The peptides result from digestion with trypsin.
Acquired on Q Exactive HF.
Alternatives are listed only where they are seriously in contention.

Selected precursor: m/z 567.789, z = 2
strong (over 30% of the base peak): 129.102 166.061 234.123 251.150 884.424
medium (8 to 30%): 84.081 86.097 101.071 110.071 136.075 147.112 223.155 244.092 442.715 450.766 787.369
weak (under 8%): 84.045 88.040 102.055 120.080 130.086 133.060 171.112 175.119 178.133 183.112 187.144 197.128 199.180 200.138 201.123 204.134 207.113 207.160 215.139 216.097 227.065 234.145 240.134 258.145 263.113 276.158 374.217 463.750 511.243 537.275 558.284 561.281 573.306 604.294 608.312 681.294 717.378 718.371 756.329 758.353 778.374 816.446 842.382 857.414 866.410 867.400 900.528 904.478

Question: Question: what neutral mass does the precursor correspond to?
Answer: 1133.563 Da, where the mass equals 2 times (m/z − 1.00728).

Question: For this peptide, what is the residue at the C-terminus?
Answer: K (lysine).

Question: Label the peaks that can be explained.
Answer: 147.112 [y(1)] | 204.134 [y(2)] | 561.281 [y(5)] | 787.369 [y(7)] | 884.424 [y(8)] | 442.715 [y(8)++] | 511.243 [y(9)++] | 251.150 [b(2)] | 129.102 [y(1)-H2O] | 130.086 [y(1)-NH3] | 866.410 [y(8)-H2O] | 867.400 [y(8)-NH3] | 223.155 [a(2)] | 216.097 [internal-EN-CO] | 244.092 [internal-EN] | 681.294 [internal-PPENGW] | 84.045 [imm E-H2O] | 84.081 [imm K-NH3] | 86.097 [imm L/I] | 102.055 [imm E] | 110.071 [imm H]

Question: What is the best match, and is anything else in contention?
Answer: LHPPENGWGK (confidence 99%)